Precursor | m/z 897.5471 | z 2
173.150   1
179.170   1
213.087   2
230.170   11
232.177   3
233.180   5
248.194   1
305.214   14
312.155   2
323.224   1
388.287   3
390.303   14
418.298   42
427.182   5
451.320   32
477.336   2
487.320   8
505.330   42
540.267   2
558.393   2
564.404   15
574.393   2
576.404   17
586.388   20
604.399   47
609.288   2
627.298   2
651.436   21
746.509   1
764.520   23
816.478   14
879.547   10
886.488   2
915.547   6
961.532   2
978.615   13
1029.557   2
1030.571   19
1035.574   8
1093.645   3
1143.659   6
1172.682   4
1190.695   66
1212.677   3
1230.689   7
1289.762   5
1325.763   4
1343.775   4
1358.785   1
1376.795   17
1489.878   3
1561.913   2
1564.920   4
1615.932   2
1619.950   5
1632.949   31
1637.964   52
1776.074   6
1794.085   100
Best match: (tmtpro)-ISVPDVDLSLK(tmtpro) 0.99
Chemical formula: C69[13C]14H142N14[15N]4O24
Intensity explained: 80%
Bonds covered: 10 of 10
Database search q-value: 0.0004
From protein: LOW QUALITY PROTEIN: neuroblast differentiation-associated protein AHNAK-like (LOC103063636, A0A9F5N5L0)
Observed mass: 1793.080 Da
Stretches of unproven order: none
Explained peaks:
213.087,int(PD)
305.214,tag ion
312.155,int(VPD)
390.303,a1
418.298,b1
427.182,int(PDVD)
451.320,y1
477.336,a2
487.320,b2-H2O
505.330,b2
540.267,int(PDVDL)
564.404,y2
576.404,a3
586.388,b3-H2O
604.399,b3
627.298,int(PDVDLS)
651.436,y3
746.509,y4-H2O
764.520,y4
816.478,b5
879.547,y5
915.547,b6
978.615,y6
1030.571,b7
1093.645,y7
1143.659,b8
1172.682,y8-H2O
1190.695,y8
1212.677,b9-H2O
1230.689,b9
1289.762,y9
1325.763,b10-H2O
1343.775,b10
1358.785,y10-H2O
1376.795,y10
1794.085,prec

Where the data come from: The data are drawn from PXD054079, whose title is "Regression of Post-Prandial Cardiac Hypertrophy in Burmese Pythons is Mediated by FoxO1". The origin of the sample is Python bivittatus. The sample: material: heart ventricle tissue; mixed: pooled feeding timepoints (TMT multiplex). For digestion, trypsin was used. Acquisition was done on Q Exactive HF-X. Fragment peaks have been charge-reduced to 1+ wherever their charge could be determined.